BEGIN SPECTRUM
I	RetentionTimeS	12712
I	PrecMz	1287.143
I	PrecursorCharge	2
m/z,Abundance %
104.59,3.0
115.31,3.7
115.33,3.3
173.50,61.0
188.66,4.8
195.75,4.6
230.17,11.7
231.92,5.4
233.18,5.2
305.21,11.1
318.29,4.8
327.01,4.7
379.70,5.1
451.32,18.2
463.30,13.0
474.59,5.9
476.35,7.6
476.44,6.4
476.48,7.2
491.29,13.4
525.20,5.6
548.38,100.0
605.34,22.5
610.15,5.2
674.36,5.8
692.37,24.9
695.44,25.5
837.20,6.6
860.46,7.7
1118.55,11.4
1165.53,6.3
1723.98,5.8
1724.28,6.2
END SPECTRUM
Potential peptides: {"[TMTpro]-WNSPAEEGLSDC[Carbamidomethyl]EVFPK[TMTpro]": 0.99}
Bonds covered: 8 of 16
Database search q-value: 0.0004
Order taken from the database: P4-A5, G8-V14
Identified fragments: tag ion at 305.21, y1 at 451.32, a1 at 463.30, b1 at 491.29, y2 at 548.38, b2 at 605.34, b3-18 at 674.36, b3 at 692.37, y3 at 695.44, b5 at 860.46, b7 at 1118.55

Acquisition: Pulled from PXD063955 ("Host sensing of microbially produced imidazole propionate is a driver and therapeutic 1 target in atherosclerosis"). Sample from Mus musculus. Proteolysis was carried out with trypsin. Instrument used: Orbitrap Fusion. Fragmentation used: HCD.